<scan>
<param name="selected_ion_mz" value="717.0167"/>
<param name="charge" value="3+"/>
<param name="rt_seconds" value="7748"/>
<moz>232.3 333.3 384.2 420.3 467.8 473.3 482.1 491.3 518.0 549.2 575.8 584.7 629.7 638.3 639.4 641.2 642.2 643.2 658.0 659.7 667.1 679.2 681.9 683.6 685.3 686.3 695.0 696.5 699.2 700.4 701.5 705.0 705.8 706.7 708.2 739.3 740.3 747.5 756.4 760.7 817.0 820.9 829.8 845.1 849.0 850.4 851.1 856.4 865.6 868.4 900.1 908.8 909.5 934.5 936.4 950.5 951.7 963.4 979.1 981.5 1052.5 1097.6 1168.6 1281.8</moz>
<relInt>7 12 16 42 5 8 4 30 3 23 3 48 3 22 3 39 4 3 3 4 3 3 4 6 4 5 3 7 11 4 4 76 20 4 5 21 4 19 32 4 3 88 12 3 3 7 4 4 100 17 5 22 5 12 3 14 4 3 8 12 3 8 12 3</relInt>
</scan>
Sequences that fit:
1. (tmt)-M(ox)EEGELYAIETFASTGR (confidence 99%)
PTMs: a TMT 6/10/11-plex tag on the N-terminus and oxidation on M1
Chemical formula: C90[13C]4H146N21[15N]O33S
Calculated mass: 2148.0248 Da
Matched intensity: 71%
Protein match: Methionine aminopeptidase 2 (PAPYR_4890, A0ABQ8UIP8)
Residues: 353-369
Taxon: Paratrimastix pyriformis
Neutral mass: 2148.028 Da
Annotated peaks: 865.6: b13++ | 820.9: b12-H2O++ | 584.7: b8++ | 420.3: y4 | 641.2: b9++ | 756.4: b11++ | 491.3: y5 or y9++ | 549.2: b7++ | 638.3: y6 | 908.8: b14++ | 739.3: y7 | 747.5: b11-H2O++ | 868.4: y8 | 950.5: b15-H2O++ | 934.5: b6 | 1168.6: b8 | 333.3: y3 | 829.8: b12++ | 981.5: y9 | 1097.6: b7 | 473.3: y5-H2O | 979.1: b16-H2O++ | 232.3: y2 | 740.3: y7 M+1 | 639.4: y6 M+1 | 1052.5: y10

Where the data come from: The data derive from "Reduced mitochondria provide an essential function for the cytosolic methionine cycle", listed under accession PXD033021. The sample material stems from Paratrimastix pyriformis. The sample: material: cells; tmt channels: differential centrifugation subcellular fractions (LOPIT). Digestion: trypsin. MS instrument: Orbitrap Fusion | fragmentation: CID. MS2 resolution: low (0.5 m/z tolerance).